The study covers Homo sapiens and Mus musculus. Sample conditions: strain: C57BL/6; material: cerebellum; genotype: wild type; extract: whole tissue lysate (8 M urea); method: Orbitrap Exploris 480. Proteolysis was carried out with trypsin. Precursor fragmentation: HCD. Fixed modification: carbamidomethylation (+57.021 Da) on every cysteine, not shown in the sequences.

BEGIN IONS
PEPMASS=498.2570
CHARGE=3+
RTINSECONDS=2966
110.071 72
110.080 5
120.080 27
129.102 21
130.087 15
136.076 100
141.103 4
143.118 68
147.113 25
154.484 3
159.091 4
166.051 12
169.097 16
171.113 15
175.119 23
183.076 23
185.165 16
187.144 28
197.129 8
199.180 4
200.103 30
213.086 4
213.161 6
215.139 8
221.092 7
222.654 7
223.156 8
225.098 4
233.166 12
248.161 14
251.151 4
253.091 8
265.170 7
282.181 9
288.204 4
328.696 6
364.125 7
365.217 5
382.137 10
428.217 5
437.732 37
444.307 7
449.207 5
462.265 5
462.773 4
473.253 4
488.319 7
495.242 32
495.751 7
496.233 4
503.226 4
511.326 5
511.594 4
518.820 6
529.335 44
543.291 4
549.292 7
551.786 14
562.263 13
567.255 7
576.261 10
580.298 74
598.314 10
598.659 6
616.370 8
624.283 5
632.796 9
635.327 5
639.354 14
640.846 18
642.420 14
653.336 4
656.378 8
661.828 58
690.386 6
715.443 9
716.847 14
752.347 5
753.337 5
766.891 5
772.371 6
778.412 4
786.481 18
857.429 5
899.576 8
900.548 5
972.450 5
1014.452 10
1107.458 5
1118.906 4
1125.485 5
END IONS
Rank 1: GLYGIDSMPDLRR
Confidence: 99%
Chemical formula: C64H105N19O20S; Calculated mass: 1491.7504 Da; Precursor mass error: -0.8 ppm; Backbone bonds with an ion: 8 of 12; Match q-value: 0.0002; Stretches of unproven order: G1-L2, S7-M8, P9-D10, L11-R12
Ion assignments: [(175.119, "y1"), (444.307, "y3"), (222.654, "y3^2+"), (656.378, "y5"), (328.696, "y5^2+"), (437.732, "y7^2+"), (495.242, "y8^2+"), (551.786, "y9^2+"), (580.298, "y10^2+"), (661.828, "y11^2+"), (171.113, "b2"), (639.354, "y5-NH3"), (857.429, "y7-NH3"), (972.450, "y8-NH3"), (143.118, "a2"), (136.076, "Y immonium")]